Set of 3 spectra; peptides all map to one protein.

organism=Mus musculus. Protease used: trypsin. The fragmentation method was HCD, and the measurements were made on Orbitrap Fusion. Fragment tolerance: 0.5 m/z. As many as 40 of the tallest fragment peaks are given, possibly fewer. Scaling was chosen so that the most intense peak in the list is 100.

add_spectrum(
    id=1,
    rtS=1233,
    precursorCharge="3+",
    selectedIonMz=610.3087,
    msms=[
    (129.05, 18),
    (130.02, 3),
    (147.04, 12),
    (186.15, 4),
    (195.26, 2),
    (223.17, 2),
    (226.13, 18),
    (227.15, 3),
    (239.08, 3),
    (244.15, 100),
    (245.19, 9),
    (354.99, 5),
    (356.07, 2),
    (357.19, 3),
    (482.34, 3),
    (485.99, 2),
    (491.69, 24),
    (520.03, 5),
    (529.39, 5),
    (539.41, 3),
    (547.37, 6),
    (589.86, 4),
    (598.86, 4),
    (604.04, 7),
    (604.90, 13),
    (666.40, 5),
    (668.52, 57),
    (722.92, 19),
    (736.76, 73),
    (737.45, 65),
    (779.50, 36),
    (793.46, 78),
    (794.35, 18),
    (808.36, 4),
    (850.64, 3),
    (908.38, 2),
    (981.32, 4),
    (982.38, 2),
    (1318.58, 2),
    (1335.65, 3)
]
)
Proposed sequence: RRYMEENNLEHIPK
Conf.: near certain
Labelled peaks: 129.05: a1+ or y1-H2O+; 147.04: y1+; 226.13: y2-H2O+; 244.15: y2+; 357.19: y3+; 491.69: b11+++; 604.04: b9++; 668.52: b10++; 736.76: y6+ or b11++; 793.46: b12++; 850.64: y7+; 1335.65: b10+

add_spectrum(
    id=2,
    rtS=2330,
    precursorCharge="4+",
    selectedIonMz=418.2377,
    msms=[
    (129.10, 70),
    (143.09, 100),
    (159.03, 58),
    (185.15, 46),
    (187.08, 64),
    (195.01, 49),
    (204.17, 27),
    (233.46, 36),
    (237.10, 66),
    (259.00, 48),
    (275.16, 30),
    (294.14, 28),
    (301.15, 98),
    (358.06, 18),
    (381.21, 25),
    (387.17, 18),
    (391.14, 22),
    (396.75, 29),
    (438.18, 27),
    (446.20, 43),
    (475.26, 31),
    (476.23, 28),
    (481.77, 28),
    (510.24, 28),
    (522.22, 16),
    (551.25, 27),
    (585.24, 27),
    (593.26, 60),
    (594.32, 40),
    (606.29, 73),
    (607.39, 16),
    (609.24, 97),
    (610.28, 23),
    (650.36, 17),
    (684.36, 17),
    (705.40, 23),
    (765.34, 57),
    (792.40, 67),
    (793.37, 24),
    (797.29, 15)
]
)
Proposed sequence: VHGSIDVGLSVMSIKK
Conf.: near certain
Labelled peaks: 129.10: y1-H2O+; 237.10: b2+; 275.16: y2+; 294.14: b3+; 381.21: b4+; 396.75: y7++; 475.26: y4+; 481.77: y9++; 606.29: y5+; 607.39: y5+ M+1; 609.24: b6+; 610.28: b6+ M+1; 705.40: y6+; 765.34: b8+; 792.40: y7+; 793.37: y7+ M+1

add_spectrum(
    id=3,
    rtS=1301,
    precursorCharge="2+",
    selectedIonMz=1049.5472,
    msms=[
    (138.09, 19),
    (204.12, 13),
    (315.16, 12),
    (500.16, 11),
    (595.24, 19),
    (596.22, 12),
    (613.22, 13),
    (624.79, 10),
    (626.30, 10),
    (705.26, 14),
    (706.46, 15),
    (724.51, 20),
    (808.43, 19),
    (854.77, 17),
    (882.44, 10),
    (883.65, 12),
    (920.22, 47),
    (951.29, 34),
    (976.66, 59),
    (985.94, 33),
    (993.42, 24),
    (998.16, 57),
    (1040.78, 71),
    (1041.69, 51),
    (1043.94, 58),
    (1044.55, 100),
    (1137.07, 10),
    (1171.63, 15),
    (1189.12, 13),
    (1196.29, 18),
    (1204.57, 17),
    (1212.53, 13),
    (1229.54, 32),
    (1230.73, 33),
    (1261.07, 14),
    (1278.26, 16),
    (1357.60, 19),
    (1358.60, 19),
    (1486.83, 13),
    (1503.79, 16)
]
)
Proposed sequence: IGQTNVQKPDRHEGFMLK
Conf.: near certain
Labelled peaks: 595.24: y5+ or b6-H2O+; 613.22: b6+; 724.51: y6+; 920.22: b16++; 976.66: b17++; 993.42: y17++; 1040.78: precursor-H2O++; 1212.53: y10-NH3+; 1229.54: y10+; 1357.60: y11+; 1358.60: y11+ M+1; 1503.79: b13+

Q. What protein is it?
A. Oxysterol-binding protein-related protein 6 (Osbpl6, Q8BXR9).

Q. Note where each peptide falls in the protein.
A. IGQTNVQKPDRHEGFMLK (78-95), VHGSIDVGLSVMSIKK (130-145), RRYMEENNLEHIPK (908-921).

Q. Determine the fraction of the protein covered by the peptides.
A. The peptides include 48 of the 959 residues of the protein (5%).